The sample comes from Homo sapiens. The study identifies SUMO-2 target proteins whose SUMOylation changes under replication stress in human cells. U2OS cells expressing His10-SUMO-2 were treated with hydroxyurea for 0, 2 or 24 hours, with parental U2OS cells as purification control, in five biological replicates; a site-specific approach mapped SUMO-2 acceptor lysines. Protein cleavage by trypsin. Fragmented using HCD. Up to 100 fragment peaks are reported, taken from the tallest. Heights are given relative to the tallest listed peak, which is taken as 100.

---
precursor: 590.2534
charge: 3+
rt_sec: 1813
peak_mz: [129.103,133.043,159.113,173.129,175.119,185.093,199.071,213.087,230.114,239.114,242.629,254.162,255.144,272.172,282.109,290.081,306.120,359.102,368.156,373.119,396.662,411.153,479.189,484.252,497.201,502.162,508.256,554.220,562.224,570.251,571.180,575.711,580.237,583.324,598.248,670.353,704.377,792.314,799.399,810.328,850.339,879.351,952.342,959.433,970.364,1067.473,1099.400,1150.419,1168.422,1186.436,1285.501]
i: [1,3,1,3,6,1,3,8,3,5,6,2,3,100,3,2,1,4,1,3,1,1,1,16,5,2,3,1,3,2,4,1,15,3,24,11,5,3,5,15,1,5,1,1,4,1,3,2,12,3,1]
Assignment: HTEETPDC(cam)ESVPDPR - 99%
Modifications: carbamidomethylation on C8
Molecular formula: C71H109N21O30S
Calculated mass: 1767.7370 Da
Bond coverage: 11 of 14
Protein match: Zinc finger protein 646 (ZNF646, O15015)
Order not fixed by the main ion series: H1-T2, P6-D7, P12-D13
Matched peaks: 175.119 is y1, 272.172 is y2, 484.252 is y4, 242.629 is y4++, 583.324 is y5, 670.353 is y6, 799.399 is y7, 959.433 is y8, 239.114 is b2, 368.156 is b3, 497.201 is b4, 598.248 is b5, 810.328 is b7, 970.364 is b8, 1099.400 is b9, 1186.436 is b10, 1285.501 is b11, 254.162 is y2-H2O, 255.144 is y2-NH3, 479.189 is b4-H2O, 580.237 is b5-H2O, 792.314 is b7-H2O, 396.662 is b7-H2O++, 952.342 is b8-H2O, 1168.422 is b10-H2O, 570.251 is a5, 185.093 is int(PD-CO), 213.087 is int(PD), 290.081 is int(C(cam)E), 373.119 is int(PDC(cam)), 502.162 is int(PDC(cam)E), 133.043 is imm(C(cam))